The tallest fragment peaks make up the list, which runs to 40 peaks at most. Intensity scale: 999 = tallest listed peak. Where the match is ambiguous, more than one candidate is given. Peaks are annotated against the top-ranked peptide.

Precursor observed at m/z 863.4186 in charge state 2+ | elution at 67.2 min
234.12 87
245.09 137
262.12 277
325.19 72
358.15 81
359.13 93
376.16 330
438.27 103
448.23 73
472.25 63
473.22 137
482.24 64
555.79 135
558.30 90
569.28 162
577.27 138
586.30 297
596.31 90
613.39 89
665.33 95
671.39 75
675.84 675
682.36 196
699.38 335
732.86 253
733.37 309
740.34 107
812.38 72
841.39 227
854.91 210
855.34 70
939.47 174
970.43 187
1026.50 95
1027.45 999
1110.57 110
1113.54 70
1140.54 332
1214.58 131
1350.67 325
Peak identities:
448.23	y3
577.27	y4
740.34	y5
841.39	y6
970.43	y7
1027.45	y8
1140.54	y9
1350.67	y11
675.84	y11++
732.86	y12++
262.12	b2
376.16	b3
473.22	b4
586.30	b5
699.38	b6
245.09	b2-NH3
358.15	b3-H2O
359.13	b3-NH3
569.28	b5-NH3
682.36	b6-NH3
234.12	a2
558.30	a5
671.39	a6
854.91	prec-NH3++
438.27	NPLL internal
472.25	FNPL internal
733.37	y12++ M+1
Possible peptides:
  NFNPLLGETYEC(cam)IR (99%)
Formula: C76H116N20O24S
Calculated monoisotopic mass: 1724.8192 Da
Precursor error: +2.0 ppm
Share of listed intensity explained: 83%
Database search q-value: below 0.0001
Neutral mass: 1724.823 Da
Order not fixed by the main ion series: N1-F2, C12-R14

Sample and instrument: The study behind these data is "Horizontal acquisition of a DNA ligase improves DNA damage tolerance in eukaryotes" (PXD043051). organism=Adineta vaga. Sample conditions: material: whole animal soluble protein extract. enzyme=trypsin. Data were collected on timsTOF Pro.